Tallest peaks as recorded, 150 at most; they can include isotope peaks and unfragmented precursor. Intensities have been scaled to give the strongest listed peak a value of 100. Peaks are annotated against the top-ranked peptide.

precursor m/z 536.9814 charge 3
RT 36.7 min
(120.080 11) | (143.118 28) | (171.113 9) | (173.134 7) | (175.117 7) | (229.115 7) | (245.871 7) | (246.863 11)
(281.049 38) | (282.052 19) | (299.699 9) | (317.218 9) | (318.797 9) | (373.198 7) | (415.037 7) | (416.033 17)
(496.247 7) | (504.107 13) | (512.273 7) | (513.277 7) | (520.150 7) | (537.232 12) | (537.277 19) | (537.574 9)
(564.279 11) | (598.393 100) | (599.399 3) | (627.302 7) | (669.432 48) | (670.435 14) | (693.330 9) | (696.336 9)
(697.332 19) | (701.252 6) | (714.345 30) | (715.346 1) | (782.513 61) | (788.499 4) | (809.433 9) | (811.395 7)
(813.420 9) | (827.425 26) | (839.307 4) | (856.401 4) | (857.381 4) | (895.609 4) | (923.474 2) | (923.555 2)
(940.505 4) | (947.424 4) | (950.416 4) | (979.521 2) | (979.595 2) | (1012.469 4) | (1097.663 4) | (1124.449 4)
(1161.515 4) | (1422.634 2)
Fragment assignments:
317.218 → y3
598.393 → y6
299.699 → y6 2+
669.432 → y7
782.513 → y8
895.609 → y9
171.113 → b2
513.277 → b5
627.302 → b6
714.345 → b7
827.425 → b8
940.505 → b9
496.247 → b5-NH3
696.336 → b7-H2O
923.474 → b9-NH3
143.118 → a2
599.399 → y6 M+1
670.435 → y7 M+1
715.346 → b7 M+1
Ranked matches:
1. AVENVNSIIAPALIGK (0.99)
Share of listed intensity explained: 53%
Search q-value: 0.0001
Observed mass: 1607.922 Da
Order taken from the database: A1-V2, E3-V5, P11-L13, I14-K16

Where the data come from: Source species: Actinidia chinensis. Experimental condition: material: extracellular vesicles from pollen; treatment: germinated pollen; medium: germination medium (10% sucrose, boric acid, calcium nitrate). The peptides result from digestion with trypsin. Instrument = TripleTOF 6600.